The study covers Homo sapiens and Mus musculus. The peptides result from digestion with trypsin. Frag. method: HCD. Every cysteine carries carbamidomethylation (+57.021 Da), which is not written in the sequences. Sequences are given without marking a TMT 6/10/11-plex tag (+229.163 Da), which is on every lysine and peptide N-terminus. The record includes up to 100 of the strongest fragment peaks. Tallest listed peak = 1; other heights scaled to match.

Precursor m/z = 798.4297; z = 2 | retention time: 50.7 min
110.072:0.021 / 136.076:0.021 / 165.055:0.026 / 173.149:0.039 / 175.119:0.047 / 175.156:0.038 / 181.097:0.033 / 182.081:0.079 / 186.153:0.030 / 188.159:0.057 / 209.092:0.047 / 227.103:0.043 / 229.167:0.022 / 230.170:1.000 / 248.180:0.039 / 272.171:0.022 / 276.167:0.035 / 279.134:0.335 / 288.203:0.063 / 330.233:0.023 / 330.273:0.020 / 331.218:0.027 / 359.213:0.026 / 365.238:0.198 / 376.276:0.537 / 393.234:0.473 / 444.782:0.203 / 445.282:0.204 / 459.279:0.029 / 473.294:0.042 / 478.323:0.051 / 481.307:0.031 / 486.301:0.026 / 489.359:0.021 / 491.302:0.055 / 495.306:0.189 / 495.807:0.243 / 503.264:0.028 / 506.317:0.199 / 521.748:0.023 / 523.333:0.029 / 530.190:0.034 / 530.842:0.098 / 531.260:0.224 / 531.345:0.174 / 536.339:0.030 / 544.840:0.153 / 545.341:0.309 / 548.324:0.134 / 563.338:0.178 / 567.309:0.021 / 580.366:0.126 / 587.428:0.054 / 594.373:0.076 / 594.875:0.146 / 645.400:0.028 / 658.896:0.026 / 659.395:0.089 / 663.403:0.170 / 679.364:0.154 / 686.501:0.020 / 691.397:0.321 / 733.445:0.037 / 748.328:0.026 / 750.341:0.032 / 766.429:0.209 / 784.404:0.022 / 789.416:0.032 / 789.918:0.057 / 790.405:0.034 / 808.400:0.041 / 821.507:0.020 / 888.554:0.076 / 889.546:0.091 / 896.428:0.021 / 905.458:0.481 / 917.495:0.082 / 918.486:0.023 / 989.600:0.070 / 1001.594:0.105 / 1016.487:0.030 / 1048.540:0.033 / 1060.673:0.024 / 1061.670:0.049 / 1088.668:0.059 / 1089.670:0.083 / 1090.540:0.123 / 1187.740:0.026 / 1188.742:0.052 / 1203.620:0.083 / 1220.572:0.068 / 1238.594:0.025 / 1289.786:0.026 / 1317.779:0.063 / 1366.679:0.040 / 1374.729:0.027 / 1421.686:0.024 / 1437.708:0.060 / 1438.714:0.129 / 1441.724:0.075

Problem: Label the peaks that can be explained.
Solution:
| m/z | ion |
|---|---|
| 376.276 | y1 +K |
| 491.302 | y2 +D |
| 548.324 | y3 +G |
| 679.364 | y4 +M |
| 808.400 | y5 +E |
| 905.458 | y6 +P |
| 1090.540 | y8 +GQ |
| 1203.620 | y9 +L |
| 393.234 | b1 +Y |
| 506.317 | b2 +L |
| 563.338 | b3 +G |
| 691.397 | b4 +Q |
| 917.495 | b6 +PE |
| 1048.540 | b7 +M |
| 1220.572 | b9 +GD |
| 473.294 | y2-H2O |
| 1016.487 | y7-NH3 |
| 365.238 | a1 |
| 478.323 | a2 |
| 663.403 | a4 |
| 789.416 | parent-H2O++ |
| 789.918 | parent-NH3++ |
| 530.190 | int PEMGD |
| 136.076 | imm Y |
| 230.170 | intact tag |

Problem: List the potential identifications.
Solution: YLGQPEMGDK
Confidence: secure